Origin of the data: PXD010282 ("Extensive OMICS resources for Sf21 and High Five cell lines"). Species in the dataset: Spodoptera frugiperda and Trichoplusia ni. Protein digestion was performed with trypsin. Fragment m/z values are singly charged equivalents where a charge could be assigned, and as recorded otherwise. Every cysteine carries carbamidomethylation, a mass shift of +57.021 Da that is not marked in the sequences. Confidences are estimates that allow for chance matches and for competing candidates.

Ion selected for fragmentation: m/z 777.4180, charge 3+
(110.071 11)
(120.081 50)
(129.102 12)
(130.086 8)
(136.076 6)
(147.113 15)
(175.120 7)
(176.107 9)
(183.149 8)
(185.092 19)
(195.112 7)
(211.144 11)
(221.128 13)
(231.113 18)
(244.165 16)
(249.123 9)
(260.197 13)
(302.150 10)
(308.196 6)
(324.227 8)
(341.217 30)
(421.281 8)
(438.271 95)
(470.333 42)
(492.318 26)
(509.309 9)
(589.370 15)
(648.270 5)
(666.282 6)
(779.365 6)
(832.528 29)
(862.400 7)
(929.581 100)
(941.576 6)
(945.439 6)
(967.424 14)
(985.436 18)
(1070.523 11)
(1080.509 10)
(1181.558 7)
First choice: FTAPSHENTLTTTPPLLAPPPK 90%
PTMs: none | Precursor error: +0.2 ppm | Explained intensity: 83% | Backbone bonds with an ion: 9 of 21 | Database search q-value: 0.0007 | Precursor neutral mass: 2329.232 Da | Stretches of unproven order: F1-T2, A3-T9, L10-T13, P15-L17
What each peak is: 110.071 (imm. H) | 120.081 (imm. F) | 129.102 (y1-18) | 130.086 (y1-17) | 147.113 (y1) | 183.149 (internal PL-28) | 185.092 (internal PS) | 195.112 (internal PP) | 211.144 (internal PL) | 221.128 (a2) | 231.113 (b2-18) | 244.165 (y2) | 249.123 (b2) | 302.150 (b3-18) | 308.196 (internal PPL) | 324.227 (internal PLL) | 341.217 (y3) | 421.281 (internal PPLL) | 438.271 (y4) | 492.318 (internal PPLLA) | 509.309 (y5) | 589.370 (internal PPLLAP) | 666.282 (internal PSHENT) | 832.528 (y8) | 929.581 (y9) | 967.424 (b9-18) | 985.436 (b9) | 1080.509 (b10-18) | 1181.558 (b11-18)